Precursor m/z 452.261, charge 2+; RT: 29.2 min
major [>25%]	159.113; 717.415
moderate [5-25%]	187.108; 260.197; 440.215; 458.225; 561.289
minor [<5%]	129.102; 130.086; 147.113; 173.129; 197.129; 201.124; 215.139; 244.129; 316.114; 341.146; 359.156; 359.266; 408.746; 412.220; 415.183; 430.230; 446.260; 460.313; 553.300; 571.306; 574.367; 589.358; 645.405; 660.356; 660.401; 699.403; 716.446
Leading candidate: SVGAETVIK, 0.99
PTMs: none
Chemical formula: C39H70N10O14
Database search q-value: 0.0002
Taxon: Dehalococcoides mccartyi
Fragment ions:
y1-H2O	129.102
y1-NH3	130.086
y1	147.113
a2	159.113
int. TV-CO	173.129
b2	187.108
int. TV	201.124
b3	244.129
y2	260.197
int. GAET	359.156
y3	359.266
y8²⁺	408.746
y4	460.313
y5	589.358
y7-H2O	699.403
y7	717.415

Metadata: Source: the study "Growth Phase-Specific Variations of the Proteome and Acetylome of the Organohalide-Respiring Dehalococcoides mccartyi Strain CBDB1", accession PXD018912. Sample: Dehalococcoides mccartyi CBDB1. Conditions of this sample: strain: CBDB1; material: cells; medium: carbonate-buffered synthetic medium with acetate, hydrogen and 1,2,3-trichlorobenzene. The protein sample was treated with trypsin for digestion.